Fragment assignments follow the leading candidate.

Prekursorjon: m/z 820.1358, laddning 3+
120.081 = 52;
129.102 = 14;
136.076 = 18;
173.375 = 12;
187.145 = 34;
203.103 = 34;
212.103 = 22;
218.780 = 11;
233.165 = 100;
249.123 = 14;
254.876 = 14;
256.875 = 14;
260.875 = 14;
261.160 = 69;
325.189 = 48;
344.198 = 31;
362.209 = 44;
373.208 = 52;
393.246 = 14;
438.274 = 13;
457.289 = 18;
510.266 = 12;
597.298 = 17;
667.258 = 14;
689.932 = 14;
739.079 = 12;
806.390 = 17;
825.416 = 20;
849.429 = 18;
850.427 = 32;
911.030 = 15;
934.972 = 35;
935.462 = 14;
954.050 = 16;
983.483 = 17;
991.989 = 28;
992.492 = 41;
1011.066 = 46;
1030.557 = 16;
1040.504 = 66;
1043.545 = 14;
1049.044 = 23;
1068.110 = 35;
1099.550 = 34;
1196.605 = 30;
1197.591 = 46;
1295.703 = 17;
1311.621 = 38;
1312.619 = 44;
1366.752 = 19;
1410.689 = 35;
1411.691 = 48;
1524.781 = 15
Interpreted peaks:
- 1295.703: y11
- 1366.752: y12 +A
- 954.050: y18(2+)
- 1011.066: y19(2+) +N
- 212.103: b2 +NP
- 325.189: b3 +L
- 438.274: b4 +I
- 129.102: y1-18
Possible peptides:
1) NPLINSGALVIADMLVTHLKNPK: 0.90
Modified residues: none | Mass error: +3.2 ppm | Explained intensity: 13% | Backbone bonds with an ion: 6 of 22 | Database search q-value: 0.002 | From protein: Glutaminase (glsA, F0RHL5) | Taxon: Cellulophaga lytica | Observed mass: 2457.386 Da | Order not fixed by the main ion series: N1-P2, S6-I11, D13-K23

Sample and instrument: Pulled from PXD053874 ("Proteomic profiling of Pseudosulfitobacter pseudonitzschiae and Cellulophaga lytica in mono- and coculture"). The study's record names Cellulophaga lytica and Pseudosulfitobacter pseudonitzschiae. Cells harvested from RMAR agar plates, lysed in SDS/DTT buffer by sonication, digested using protein aggregation capture on microparticles; nano-LC (nLC1000) Orbitrap Exploris 480 data-dependent MS/MS, label-free quantification with MaxQuant. Conditions of this sample: material: cells from agar colonies; medium: RMAR agar (1.2% agar). enzyme=trypsin. Instrument: Orbitrap Exploris 480, HCD.